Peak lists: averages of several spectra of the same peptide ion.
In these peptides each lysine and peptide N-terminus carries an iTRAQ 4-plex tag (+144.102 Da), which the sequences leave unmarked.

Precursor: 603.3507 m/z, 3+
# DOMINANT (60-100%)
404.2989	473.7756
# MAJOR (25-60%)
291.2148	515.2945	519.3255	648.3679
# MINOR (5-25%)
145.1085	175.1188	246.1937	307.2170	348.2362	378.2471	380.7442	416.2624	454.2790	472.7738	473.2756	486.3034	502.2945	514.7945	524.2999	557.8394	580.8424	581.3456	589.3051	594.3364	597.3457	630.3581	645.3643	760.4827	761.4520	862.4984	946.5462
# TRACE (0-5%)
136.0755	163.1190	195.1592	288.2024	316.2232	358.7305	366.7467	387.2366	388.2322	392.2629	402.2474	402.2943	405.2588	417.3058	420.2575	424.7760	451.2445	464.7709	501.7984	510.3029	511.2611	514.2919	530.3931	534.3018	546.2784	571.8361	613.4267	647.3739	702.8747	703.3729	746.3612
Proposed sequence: KLTEADTLEDLK (confidence 99%)
Molecular formula: C71[13C]9H138N17[15N]3O26
Calculated mass: 1807.0304 Da
Intensity explained: 75%
Order not shown by the fragments: none
Interpreted peaks:
  145.11 whole tag
  291.21 y1
  307.22 b3-H2O²⁺
  316.22 b3²⁺
  380.74 b4²⁺
  404.30 y2
  416.26 b5²⁺
  417.31 b1
  464.77 b6-H2O²⁺
  473.78 b6²⁺
  502.29 y3-NH3
  515.29 b7-H2O²⁺
  519.33 y3
  524.30 b7²⁺
  530.39 b2
  571.84 b8-H2O²⁺
  580.84 b8²⁺
  589.31 y9²⁺
  597.35 precursor-H2O³⁺
  613.43 b3-H2O
  630.36 y4-H2O
  645.36 b9²⁺
  648.37 y4
  702.87 b10²⁺
  703.37 b10²⁺ M+1
  760.48 b4
  761.45 y5
  862.50 y6
  946.55 b6

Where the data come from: Organism of origin: Plasmodium falciparum. Acquired with HCD fragmentation.